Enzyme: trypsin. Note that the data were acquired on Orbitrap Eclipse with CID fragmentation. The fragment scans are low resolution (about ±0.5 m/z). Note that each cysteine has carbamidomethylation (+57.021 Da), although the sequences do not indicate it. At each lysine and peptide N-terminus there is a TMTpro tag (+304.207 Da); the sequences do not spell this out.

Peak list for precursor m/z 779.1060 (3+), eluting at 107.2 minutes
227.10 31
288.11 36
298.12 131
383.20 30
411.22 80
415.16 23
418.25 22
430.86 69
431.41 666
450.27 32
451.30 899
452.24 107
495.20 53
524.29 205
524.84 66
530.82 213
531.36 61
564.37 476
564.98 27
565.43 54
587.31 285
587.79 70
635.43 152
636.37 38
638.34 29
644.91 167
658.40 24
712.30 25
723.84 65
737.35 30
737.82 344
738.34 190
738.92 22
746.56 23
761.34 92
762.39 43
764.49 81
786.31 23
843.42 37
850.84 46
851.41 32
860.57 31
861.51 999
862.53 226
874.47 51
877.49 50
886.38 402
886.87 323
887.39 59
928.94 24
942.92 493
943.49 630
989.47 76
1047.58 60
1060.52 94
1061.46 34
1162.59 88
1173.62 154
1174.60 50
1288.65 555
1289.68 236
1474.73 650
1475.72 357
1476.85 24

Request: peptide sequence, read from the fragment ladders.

The precursor sits at m/z 779.1060 with charge 3+, so the neutral mass is 2334.296 Da.

The y ladder begins at 19.018 (water plus a proton) and is read from the C-terminus:
y1 451.30: +432.28 = K(+304.21)
y2 564.37: +113.07 = L/I
y3 635.43: +71.06 = A
y4 764.49: +129.06 = E
y5 861.51: +97.02 = P
y6 1047.58: +186.07 = W
y7 1162.59: +115.01 = D
Subtract the last y ion from the whole peptide (MH+): 1172.71 = a gap (residues unknown)

Beginning at a proton (1.007), read the b ions from the N-terminus:
b1 418.25: +417.24 = L/I with the terminal +304.21
b2 531.36: +113.11 = L/I
b4 761.34: +229.98 = perhaps D + D, or E + T, or M + V (order unknown)
b5 874.47: +113.13 = L/I
b6 989.47: +115.00 = D
b7 1060.52: +71.05 = A
b8 1173.62: +113.10 = L/I
b9 1288.65: +115.03 = D
b10 1474.73: +186.08 = W

Partial sequence: LL{229.98}LDALDWPEALK. L stands for leucine or isoleucine, which have the same mass.

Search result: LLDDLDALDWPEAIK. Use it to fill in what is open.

The gap of 229.98 is DD, calculated 230.054.
Calculated mass 2334.297 Da; observed 2334.296 Da.

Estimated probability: 0.99
Annotated peaks: b1 = 418.25; y5++ = 431.41; y1 = 451.30; y1 isotope = 452.24; y6++ = 524.29; b7++ = 530.82; b2 = 531.36; y2 = 564.37; b8++ = 587.31; y3 = 635.43; y3 isotope = 636.37; y8++ = 638.34; b9++ = 644.91; b10++ = 737.82; b4 = 761.34; b4 isotope = 762.39; y4 = 764.49; b11++ = 786.31; y5-H2O = 843.42; b12++ = 850.84; y5 = 861.51; y5 isotope = 862.53; b5 = 874.47; b13-H2O++ = 877.49; b13++ = 886.38; b14++ = 943.49; b6 = 989.47; y6 = 1047.58; b7 = 1060.52; b7 isotope = 1061.46; y7 = 1162.59; b8 = 1173.62; b8 isotope = 1174.60; b9 = 1288.65; b9 isotope = 1289.68; b10 = 1474.73; b10 isotope = 1475.72